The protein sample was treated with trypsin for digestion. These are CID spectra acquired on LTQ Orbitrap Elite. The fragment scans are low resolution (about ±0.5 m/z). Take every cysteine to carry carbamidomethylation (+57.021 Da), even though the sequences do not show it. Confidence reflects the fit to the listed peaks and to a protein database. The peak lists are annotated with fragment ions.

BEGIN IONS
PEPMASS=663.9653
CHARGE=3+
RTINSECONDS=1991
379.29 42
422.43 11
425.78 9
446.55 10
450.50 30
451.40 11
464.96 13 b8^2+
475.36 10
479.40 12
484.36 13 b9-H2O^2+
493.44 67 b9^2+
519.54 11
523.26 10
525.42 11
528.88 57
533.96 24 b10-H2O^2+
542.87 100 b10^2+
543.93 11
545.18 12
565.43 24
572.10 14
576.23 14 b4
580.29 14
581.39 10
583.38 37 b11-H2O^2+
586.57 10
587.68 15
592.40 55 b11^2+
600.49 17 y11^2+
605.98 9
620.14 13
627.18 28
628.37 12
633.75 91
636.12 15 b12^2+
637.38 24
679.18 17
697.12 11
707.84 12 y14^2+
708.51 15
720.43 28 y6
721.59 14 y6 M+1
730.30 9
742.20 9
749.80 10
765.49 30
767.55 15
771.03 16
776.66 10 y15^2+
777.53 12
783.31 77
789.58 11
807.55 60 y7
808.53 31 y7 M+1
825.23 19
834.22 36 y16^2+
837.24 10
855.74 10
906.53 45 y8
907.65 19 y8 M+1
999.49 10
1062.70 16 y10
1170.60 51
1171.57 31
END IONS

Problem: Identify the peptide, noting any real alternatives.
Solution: YCDHTGGHGVVSGPDLYR
Probability: 99%
Other candidates: none close

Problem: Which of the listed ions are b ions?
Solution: b4, b8, b9, b10, b11 and b12.